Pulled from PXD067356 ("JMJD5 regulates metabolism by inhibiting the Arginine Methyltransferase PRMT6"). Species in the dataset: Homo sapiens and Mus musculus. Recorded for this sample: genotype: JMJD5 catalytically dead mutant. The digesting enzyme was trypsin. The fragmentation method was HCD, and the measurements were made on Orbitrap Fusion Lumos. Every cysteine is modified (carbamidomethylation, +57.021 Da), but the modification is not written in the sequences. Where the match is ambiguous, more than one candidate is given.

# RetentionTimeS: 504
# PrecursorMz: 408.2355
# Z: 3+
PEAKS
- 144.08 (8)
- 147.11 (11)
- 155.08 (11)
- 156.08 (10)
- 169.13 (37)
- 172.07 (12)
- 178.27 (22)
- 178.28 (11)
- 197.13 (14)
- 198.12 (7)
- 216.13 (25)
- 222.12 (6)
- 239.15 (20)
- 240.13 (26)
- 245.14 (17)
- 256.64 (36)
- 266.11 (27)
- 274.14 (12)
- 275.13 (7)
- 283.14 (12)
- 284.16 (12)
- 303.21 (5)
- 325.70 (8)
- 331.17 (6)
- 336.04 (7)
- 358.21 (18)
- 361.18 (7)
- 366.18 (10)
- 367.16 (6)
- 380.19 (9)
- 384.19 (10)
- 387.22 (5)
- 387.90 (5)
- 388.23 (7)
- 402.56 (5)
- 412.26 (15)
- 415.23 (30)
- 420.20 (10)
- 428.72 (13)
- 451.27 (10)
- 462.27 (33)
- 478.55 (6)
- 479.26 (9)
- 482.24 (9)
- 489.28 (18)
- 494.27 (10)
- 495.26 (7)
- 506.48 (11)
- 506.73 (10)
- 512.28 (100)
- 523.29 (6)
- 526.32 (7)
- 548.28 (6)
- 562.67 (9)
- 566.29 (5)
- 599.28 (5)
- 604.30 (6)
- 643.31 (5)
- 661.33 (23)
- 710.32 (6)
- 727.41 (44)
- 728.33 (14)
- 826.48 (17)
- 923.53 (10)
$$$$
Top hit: (carb)-QKPVSKPGPNK
Confidence: 80%
Measured neutral mass: 1221.685 Da
Identified fragments: 144.08 = a1 | 147.11 = y1 | 155.08 = int PG | 169.13 = int PV-CO | 172.07 = b1 | 197.13 = int PV | 198.12 = int SK-H2O | 216.13 = int SK | 240.13 = b4-NH3²⁺ | 256.64 = y5²⁺ | 283.14 = b2-NH3 | 284.16 = int PVS | 358.21 = y3 | 366.18 = int PGPN | 380.19 = b3-NH3 | 402.56 = precursor-NH3³⁺ | 412.26 = int KPVS | 415.23 = y4 | 462.27 = y9²⁺ | 479.26 = b4-NH3 | 495.26 = y5-NH3 | 512.28 = y5 | 526.32 = y10²⁺ | 566.29 = b5-NH3 | 727.41 = y7 | 826.48 = y8 | 923.53 = y9